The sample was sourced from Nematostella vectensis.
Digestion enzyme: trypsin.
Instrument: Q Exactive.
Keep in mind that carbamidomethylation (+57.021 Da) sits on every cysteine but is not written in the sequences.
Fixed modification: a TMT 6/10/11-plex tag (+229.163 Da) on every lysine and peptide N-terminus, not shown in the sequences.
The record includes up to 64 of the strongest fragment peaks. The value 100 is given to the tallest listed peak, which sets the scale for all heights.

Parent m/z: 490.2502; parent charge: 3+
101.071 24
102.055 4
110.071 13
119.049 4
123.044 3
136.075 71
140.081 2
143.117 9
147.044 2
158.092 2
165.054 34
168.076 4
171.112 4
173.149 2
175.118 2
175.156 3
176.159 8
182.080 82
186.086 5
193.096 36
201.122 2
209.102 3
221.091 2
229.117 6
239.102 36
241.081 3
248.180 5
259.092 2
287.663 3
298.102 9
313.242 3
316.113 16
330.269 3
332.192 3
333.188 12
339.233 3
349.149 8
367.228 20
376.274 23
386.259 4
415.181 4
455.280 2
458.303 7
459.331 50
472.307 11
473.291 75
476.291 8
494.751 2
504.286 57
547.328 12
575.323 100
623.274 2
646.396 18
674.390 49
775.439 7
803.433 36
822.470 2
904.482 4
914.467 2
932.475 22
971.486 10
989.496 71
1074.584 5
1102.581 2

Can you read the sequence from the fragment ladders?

Neutral precursor mass: 1467.729 Da, from m/z 490.2502 at charge 3+.

b series, N-terminal residue first, counted from a proton (1.007):
b1 367.228: +366.221 = H with the terminal +229.16
b2 504.286: +137.058 = H
b3 575.323: +71.037 = A
b4 674.390: +99.067 = V
b5 803.433: +129.043 = E
b6 932.475: +129.042 = E
b7 989.496: +57.021 = G
b8 1102.581: +113.085 = L/I
Gap between the last b ion and the whole peptide (MH+, less water): 348.14 = a stretch that the mass alone does not identify

Sequence with mass gaps: HHAVEEGL[gap 348.14]. L is written for L/I.

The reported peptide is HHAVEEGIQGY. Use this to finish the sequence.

- QGY: calculated 348.143, observed 348.14
The peptide's calculated mass is 1467.731 Da.

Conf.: very high, 99%
Annotated peaks: y1 +Y at 182.080, y2 +G at 239.102, b1 +H at 367.228, b2 +H at 504.286, b3 +A at 575.323, b4 +V at 674.390, b5 +E at 803.433, b6 +E at 932.475, b7 +G at 989.496, b8 +I at 1102.581, y2-H2O at 221.091, y3-H2O at 349.149, b6-H2O at 914.467, b7-H2O at 971.486, a1 at 339.233, a2 at 476.291, a3 at 547.328, a4 at 646.396, a5 at 775.439, a6 at 904.482, a8 at 1074.584, internal-AV-CO at 143.117, internal-QG-CO at 158.092, internal-AV at 171.112, internal-QG at 186.086, internal-VE-CO at 201.122, internal-HA at 209.102, internal-VE at 229.117, internal-EE-H2O at 241.081, internal-EE at 259.092, internal-EEG-H2O at 298.102, internal-EEG at 316.113, internal-VEEG at 415.181, immonium Q at 101.071, immonium E at 102.055, immonium H at 110.071, immonium Y at 136.075